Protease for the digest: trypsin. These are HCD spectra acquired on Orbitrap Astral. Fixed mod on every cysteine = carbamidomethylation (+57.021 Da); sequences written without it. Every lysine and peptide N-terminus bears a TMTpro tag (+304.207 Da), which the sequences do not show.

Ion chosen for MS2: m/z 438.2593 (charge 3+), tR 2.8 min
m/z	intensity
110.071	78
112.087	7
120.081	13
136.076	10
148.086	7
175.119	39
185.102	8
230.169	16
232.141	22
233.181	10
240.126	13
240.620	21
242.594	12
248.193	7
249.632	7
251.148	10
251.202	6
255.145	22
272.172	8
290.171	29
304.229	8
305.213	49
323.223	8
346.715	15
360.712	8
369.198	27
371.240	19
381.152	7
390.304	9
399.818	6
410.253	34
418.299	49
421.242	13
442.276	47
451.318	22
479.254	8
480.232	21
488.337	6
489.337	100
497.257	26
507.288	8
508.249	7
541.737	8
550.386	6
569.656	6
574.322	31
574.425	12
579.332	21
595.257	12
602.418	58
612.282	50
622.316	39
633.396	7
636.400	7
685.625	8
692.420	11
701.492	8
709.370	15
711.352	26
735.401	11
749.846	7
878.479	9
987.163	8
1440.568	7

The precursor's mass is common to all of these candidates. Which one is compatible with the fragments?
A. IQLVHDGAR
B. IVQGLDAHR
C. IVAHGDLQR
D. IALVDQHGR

IALVDQHGR, candidate D. A count of matched b and y ions gives 2 for A, 2 for B, 2 for C and 11 for D.

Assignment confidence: 0.99
Peak annotations: 110.071 [immonium H], 112.087 [immonium R-NH3], 175.119 [y1], 185.102 [y3^2], 232.141 [y2], 240.620 [y4-NH3^2], 305.213 [whole tag], 369.198 [y3], 381.152 [int. DQH], 390.304 [a1], 418.299 [b1], 480.232 [y4-NH3], 489.337 [b2], 497.257 [y4], 574.425 [a3], 595.257 [y5-NH3], 602.418 [b3], 612.282 [y5], 701.492 [b4], 711.352 [y6]
Further peaks fit a co-eluting peptide: MADLHAVPR, charge 3, m/z 438.58; its peaks: 272.172 [y2], 371.240 [y3], 442.276 [y4], 507.288 [b2], 579.332 [y5], 622.316 [b3], 692.420 [y6], 735.401 [b4], 878.479 [y8]